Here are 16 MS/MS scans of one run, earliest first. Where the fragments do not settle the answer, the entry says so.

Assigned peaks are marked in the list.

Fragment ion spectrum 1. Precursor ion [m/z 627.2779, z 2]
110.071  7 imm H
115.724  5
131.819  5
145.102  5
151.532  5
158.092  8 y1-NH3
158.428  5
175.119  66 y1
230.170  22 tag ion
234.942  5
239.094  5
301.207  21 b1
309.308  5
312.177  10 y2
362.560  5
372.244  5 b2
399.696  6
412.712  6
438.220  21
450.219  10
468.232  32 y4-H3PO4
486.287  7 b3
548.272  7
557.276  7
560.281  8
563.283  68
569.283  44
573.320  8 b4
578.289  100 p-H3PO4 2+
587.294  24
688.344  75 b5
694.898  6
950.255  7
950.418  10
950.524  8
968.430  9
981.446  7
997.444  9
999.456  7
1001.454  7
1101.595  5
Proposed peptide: (+229.16)-AANSDSS(+79.97)HR
Match probability: 0.55
Close rivals: (+229.16)-AANSDS(+79.97)SHR (confidence 0.45)

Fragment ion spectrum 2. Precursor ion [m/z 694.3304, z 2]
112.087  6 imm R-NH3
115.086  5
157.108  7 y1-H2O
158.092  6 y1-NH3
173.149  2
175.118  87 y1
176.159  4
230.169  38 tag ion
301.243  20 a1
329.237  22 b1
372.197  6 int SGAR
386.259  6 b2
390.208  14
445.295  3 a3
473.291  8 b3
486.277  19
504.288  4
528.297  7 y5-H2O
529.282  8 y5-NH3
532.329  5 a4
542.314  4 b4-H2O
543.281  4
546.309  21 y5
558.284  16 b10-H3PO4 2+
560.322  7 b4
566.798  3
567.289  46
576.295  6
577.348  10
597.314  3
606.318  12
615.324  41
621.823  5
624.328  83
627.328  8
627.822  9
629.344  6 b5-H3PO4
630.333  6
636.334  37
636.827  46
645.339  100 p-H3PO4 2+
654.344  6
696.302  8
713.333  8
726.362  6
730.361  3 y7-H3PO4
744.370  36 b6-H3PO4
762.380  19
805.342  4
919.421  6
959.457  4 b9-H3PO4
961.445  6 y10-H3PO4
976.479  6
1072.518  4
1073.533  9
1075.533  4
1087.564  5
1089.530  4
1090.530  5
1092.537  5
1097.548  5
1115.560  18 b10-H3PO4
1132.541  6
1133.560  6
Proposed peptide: (+229.16)-VGSSS(+79.97)DSGARR
Match probability: 0.85
Close rivals: (+229.16)-VGSSSDS(+79.97)GARR (confidence 0.10)
Molecular formula: C48[13C]4H92N18[15N]O23P | Mass error: +0.5 ppm | Intensity explained: 48%

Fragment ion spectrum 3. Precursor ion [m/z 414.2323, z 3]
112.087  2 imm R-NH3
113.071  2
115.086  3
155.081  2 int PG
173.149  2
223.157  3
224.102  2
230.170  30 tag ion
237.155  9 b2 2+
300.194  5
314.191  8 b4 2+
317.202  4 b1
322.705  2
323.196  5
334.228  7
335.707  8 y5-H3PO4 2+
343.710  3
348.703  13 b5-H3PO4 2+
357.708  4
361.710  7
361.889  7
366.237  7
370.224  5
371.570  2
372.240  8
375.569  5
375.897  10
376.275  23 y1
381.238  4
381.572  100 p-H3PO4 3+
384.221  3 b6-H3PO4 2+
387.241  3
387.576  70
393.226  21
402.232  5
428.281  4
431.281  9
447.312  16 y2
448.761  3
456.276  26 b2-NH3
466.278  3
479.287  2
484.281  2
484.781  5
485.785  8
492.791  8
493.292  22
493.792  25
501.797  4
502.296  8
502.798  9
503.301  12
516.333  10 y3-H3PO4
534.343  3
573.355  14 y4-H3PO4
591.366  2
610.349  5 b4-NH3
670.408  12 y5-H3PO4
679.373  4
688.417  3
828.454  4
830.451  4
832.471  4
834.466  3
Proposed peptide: (+229.16)-SRPGS(+79.97)AK(+229.16)
Match probability: 0.99
Close rivals: none close
Molecular formula: C44[13C]8H92N13[15N]2O17P | Mass error: +0.7 ppm | Intensity explained: 45%

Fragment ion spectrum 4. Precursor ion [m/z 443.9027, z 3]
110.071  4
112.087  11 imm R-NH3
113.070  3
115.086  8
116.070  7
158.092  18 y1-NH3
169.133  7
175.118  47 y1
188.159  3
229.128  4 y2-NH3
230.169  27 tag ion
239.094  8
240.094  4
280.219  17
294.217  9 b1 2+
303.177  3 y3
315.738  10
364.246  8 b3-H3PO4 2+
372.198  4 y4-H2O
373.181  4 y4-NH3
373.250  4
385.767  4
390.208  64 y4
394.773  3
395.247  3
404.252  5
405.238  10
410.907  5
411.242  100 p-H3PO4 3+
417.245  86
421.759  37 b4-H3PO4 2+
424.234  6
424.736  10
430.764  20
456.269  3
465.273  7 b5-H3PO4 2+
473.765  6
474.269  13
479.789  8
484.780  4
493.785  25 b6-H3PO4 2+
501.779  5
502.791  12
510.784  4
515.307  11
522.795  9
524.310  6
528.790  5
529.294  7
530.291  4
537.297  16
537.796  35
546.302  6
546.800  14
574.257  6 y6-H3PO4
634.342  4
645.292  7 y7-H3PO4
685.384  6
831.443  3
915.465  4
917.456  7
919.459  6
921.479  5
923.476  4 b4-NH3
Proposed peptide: (+229.16)-K(+229.16)AS(+79.97)DSGAR
Match probability: 0.99
Close rivals: none close
Molecular formula: C46[13C]8H95N14[15N]2O20P | Mass error: +0.6 ppm | Intensity explained: 47%

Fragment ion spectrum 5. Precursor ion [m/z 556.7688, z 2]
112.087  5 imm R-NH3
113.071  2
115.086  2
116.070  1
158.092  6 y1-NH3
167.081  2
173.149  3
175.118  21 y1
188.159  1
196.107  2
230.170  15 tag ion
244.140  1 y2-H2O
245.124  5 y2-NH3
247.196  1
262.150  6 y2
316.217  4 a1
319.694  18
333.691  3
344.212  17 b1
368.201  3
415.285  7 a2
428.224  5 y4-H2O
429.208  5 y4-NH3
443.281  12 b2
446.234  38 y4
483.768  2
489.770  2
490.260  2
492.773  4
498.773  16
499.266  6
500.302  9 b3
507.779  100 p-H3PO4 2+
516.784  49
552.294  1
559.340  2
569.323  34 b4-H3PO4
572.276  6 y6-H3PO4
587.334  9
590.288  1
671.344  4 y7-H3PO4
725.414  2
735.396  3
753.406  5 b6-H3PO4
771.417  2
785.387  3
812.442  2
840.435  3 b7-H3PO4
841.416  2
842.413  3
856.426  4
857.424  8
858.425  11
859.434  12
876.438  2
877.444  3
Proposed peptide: (+229.16)-NVGS(+79.97)PSSR
Match probability: 0.99
Close rivals: none close
Molecular formula: C39[13C]4H75N13[15N]O18P | Mass error: +0.4 ppm | Intensity explained: 62%

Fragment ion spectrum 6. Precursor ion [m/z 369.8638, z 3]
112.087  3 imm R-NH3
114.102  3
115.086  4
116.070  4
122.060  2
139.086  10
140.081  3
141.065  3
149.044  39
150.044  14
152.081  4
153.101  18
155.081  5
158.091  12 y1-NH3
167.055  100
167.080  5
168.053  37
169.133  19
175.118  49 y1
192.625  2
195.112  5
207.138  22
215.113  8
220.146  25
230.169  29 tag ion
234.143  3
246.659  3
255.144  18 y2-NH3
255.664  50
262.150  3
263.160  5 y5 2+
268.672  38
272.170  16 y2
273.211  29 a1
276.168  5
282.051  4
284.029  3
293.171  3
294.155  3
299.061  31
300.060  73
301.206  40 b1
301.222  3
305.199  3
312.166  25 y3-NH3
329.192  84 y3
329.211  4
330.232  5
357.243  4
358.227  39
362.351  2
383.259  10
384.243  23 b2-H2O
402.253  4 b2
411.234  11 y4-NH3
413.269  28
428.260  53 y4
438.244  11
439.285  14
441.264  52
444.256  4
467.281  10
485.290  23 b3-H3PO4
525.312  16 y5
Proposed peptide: (+229.16)-ATT(+79.97)PVGPR
Match probability: 0.95
Close rivals: none close
Molecular formula: C42[13C]4H80N12[15N]O16P | Mass error: +0.7 ppm | Intensity explained: 37%

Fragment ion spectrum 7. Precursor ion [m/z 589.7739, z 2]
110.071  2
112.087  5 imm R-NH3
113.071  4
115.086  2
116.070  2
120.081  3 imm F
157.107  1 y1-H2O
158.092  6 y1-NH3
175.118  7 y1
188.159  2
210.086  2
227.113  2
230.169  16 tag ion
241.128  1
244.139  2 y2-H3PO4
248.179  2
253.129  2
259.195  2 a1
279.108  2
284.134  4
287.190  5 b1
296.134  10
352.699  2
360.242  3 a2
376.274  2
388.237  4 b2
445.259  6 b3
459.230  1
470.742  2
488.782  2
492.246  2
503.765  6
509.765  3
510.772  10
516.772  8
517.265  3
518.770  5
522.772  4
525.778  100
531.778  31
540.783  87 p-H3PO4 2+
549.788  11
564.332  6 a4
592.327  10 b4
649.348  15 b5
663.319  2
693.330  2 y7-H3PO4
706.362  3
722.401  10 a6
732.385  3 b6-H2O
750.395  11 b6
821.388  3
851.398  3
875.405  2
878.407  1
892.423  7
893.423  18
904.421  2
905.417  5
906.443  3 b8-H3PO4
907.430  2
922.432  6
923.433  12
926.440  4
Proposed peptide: (+229.16)-GTGFGTSS(+79.97)R
Match probability: 0.90
Close rivals: (+229.16)-GTGFGTS(+79.97)SR (confidence 0.05)
Molecular formula: C43[13C]4H77N13[15N]O19P | Mass error: +0.1 ppm | Intensity explained: 41%

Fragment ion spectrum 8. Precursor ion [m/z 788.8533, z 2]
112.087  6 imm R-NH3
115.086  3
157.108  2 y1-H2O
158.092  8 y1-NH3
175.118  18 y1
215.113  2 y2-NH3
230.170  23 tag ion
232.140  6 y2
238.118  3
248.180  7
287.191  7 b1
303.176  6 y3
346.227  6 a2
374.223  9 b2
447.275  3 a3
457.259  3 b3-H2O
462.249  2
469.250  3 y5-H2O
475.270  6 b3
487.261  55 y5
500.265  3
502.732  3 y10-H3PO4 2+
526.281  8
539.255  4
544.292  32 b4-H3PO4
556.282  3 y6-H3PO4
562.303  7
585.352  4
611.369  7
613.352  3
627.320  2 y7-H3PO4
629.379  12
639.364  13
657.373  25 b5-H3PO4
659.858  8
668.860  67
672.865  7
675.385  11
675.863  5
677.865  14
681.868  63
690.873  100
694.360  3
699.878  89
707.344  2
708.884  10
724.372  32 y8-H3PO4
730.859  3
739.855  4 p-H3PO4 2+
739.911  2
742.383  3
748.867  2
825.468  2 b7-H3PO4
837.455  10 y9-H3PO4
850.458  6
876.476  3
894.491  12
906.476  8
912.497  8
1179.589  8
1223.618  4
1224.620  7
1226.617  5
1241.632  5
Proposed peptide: (+229.16)-GSTS(+79.97)LPAS(+79.97)PSAGR
Match probability: 0.90
Close rivals: (+229.16)-GSTS(+79.97)LPASPS(+79.97)AGR (confidence 0.10)
Molecular formula: C56[13C]4H104N17[15N]O27P2 | Mass error: +1.4 ppm | Intensity explained: 34%

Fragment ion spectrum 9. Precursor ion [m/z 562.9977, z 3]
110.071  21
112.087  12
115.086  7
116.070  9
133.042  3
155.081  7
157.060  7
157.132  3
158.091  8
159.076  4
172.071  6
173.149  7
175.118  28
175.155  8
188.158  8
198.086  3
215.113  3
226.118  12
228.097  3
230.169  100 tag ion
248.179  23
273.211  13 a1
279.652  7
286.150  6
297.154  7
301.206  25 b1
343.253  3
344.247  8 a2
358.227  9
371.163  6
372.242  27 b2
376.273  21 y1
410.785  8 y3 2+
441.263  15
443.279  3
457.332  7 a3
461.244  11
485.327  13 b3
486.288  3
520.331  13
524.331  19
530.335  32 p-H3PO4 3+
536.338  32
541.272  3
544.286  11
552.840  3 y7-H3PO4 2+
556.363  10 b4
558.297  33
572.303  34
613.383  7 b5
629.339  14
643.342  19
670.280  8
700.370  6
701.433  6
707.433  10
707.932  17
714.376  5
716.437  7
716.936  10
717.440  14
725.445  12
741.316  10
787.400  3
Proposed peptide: (+229.16)-AALAGSS(+79.97)SK(+229.16)K(+229.16)
Match probability: 0.65
Close rivals: (+229.16)-AALAGS(+79.97)SSK(+229.16)K(+229.16) (confidence 0.30)

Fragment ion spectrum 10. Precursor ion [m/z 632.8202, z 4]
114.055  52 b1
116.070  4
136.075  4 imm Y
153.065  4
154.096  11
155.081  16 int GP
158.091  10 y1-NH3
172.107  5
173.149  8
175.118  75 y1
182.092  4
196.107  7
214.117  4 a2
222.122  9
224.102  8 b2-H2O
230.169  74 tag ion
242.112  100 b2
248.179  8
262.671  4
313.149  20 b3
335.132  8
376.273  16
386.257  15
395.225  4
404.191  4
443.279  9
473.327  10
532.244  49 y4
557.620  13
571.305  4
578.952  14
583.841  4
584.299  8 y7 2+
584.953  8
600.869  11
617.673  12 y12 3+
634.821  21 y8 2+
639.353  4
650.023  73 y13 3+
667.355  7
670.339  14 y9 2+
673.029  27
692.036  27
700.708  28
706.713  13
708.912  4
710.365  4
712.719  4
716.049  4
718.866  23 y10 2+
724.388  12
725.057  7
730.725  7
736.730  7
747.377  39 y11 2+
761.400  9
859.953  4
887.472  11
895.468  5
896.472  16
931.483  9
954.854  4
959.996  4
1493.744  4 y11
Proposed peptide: (+42.01)-AQATS(+79.97)PK(+229.16)GPATYK(+229.16)DNQDR
Match probability: 0.90
Close rivals: (+42.01)-AQAT(+79.97)SPK(+229.16)GPATYK(+229.16)DNQDR (confidence 0.10)
Molecular formula: C99[13C]8H173N28[15N]2O38P | Mass error: +1.7 ppm | Intensity explained: 60%

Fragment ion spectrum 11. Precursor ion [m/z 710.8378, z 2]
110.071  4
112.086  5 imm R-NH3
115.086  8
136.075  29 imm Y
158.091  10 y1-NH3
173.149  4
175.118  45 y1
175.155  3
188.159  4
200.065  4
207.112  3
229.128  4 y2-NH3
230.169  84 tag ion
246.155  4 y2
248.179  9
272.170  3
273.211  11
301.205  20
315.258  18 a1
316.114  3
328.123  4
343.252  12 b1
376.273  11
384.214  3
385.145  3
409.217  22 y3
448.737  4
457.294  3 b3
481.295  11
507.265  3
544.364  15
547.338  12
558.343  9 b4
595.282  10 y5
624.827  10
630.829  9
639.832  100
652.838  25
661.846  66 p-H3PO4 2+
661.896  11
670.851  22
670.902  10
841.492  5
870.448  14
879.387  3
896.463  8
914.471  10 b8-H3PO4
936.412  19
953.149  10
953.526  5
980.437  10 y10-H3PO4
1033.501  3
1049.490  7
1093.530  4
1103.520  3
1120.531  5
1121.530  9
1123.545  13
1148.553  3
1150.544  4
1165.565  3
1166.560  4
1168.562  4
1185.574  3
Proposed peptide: (+229.16)-LGGTTS(+79.97)GEYAR
Match probability: 0.55
Close rivals: (+229.16)-LGGTT(+79.97)SGEYAR (confidence 0.40)

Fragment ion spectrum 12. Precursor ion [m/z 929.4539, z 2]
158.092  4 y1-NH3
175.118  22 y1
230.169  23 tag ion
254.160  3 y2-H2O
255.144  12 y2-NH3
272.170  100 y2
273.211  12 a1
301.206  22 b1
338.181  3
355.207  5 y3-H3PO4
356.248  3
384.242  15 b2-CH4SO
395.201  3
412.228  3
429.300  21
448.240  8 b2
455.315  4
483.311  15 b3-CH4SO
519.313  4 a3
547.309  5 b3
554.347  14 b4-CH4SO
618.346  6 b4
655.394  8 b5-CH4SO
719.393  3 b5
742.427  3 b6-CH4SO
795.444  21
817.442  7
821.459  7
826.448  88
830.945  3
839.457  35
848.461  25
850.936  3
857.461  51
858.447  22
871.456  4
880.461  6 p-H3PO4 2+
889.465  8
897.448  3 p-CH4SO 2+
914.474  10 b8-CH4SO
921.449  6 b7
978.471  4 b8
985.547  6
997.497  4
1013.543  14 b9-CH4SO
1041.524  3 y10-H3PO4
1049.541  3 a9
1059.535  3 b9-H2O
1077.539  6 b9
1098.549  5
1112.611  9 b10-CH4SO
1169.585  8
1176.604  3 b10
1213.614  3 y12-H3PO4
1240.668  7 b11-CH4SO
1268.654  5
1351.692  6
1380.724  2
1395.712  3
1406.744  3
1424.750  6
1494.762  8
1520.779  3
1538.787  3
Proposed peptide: (+229.16)-AM(+15.99)VATSDGVVQTT(+79.97)PR
Match probability: 0.98
Close rivals: none close
Molecular formula: C71[13C]4H130N20[15N]O29PS | Mass error: +1.4 ppm | Intensity explained: 49%

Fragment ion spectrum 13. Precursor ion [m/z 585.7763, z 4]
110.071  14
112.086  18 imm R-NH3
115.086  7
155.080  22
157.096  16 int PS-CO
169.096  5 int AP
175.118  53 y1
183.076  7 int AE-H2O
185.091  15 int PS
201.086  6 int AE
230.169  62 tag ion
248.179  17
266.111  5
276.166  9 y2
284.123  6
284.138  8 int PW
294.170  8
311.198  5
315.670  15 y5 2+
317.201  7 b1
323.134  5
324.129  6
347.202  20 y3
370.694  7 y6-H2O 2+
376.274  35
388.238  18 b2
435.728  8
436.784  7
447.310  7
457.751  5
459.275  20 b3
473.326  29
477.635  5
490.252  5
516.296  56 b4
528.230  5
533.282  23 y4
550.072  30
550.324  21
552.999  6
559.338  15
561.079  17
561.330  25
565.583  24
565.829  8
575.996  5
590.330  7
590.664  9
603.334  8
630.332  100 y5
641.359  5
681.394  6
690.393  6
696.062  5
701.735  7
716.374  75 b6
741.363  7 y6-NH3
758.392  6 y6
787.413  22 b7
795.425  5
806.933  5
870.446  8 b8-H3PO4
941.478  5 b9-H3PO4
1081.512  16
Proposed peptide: (+229.16)-SAAGAEAT(+79.97)APSSSGQQPWATR
Match probability: 0.50
Close rivals: (+229.16)-SAAGAEATAPSSS(+79.97)GQQPWATR (confidence 0.15); (+229.16)-SAAGAEATAPSS(+79.97)SGQQPWATR (confidence 0.15); (+229.16)-SAAGAEATAPS(+79.97)SSGQQPWATR (confidence 0.15)

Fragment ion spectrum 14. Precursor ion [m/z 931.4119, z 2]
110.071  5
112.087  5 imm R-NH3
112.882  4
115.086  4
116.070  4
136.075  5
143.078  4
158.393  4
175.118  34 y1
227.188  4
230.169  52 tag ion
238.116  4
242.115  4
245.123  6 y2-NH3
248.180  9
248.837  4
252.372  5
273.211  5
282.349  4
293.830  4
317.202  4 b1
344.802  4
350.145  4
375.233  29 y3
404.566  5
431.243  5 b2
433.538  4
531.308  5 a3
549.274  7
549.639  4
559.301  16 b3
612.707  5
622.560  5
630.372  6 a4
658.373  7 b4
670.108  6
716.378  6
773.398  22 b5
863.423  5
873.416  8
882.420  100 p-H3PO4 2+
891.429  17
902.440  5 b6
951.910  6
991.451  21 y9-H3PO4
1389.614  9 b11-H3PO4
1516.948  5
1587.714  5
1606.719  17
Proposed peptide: (+229.16)-SNQVDEAS(+79.97)MTDLSR
Match probability: 0.70
Close rivals: (+229.16)-SNQVDEASMT(+79.97)DLSR (confidence 0.30)

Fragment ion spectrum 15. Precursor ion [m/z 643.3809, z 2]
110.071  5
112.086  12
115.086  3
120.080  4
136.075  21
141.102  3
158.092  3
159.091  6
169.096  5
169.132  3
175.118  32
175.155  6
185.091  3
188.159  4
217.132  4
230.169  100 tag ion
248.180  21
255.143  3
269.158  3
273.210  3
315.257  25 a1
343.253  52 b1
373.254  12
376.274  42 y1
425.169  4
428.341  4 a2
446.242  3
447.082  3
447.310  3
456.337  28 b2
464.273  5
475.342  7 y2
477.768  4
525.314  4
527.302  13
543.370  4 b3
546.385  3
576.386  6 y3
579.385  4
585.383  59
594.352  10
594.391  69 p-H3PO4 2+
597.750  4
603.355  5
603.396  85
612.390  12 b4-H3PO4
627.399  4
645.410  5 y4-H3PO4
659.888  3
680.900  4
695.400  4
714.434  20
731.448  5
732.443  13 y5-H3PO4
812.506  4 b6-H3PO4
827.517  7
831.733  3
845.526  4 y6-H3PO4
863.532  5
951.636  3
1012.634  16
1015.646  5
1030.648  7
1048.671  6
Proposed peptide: (+229.16)-LISS(+79.97)TVK(+229.16)
Match probability: 0.98
Close rivals: none close
Molecular formula: C49[13C]8H103N10[15N]2O18P | Mass error: +1.0 ppm | Intensity explained: 45%

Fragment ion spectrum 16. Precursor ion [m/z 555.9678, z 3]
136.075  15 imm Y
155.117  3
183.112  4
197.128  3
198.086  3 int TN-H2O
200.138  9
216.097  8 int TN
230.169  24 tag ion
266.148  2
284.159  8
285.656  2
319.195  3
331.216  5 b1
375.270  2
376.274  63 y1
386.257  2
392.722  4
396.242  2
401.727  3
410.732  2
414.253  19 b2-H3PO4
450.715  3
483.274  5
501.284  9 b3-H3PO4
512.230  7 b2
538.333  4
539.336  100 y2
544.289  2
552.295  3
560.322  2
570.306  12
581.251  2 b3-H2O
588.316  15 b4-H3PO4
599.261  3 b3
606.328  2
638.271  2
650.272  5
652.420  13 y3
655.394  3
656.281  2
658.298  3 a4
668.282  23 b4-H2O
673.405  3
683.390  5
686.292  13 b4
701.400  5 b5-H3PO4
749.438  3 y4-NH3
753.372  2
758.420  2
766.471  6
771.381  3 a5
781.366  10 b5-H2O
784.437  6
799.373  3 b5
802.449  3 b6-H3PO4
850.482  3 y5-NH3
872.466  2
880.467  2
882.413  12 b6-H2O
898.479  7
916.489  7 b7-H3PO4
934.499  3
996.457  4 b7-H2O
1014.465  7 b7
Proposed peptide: (+229.16)-TT(+79.97)SSLTNIYK(+229.16)
Match probability: 0.95
Close rivals: (+229.16)-T(+79.97)TSSLTNIYK(+229.16) (confidence 0.05)
Molecular formula: C65[13C]8H123N14[15N]2O25P | Mass error: +1.4 ppm | Intensity explained: 75%

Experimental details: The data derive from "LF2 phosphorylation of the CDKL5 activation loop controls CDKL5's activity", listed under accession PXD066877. In terms of species, the sample is from Chlamydomonas reinhardtii. The sample: method: TMT 6-plex, Q Exactive Plus. The proteins had been digested by trypsin. Fragmented by HCD.